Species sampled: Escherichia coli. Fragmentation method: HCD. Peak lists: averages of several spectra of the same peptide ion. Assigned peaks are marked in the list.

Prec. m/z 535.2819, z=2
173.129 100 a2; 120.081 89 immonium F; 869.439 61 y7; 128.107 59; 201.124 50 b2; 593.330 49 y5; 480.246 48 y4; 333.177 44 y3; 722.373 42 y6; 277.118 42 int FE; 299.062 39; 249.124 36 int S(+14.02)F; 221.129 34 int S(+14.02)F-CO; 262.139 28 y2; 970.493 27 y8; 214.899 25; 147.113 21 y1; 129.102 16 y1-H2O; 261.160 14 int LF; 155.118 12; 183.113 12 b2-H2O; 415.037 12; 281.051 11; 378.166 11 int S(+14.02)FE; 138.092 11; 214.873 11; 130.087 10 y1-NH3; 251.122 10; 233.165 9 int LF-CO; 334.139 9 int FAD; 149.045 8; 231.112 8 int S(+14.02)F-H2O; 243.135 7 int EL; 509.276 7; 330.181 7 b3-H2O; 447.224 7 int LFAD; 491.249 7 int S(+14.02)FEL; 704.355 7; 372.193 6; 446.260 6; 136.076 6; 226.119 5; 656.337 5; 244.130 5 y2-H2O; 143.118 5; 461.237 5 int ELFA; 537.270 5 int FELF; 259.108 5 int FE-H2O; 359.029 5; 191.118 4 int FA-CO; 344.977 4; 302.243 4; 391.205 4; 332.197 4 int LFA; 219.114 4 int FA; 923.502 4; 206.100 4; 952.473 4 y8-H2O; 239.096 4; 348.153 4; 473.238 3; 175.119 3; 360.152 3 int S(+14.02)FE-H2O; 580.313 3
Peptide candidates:
#1 VS(+14.02)FELFADK, 99%
PTMs: methylation on S2; Share of listed intensity explained: 74%; Bond coverage: 8 of 8; Stretches of unproven order: none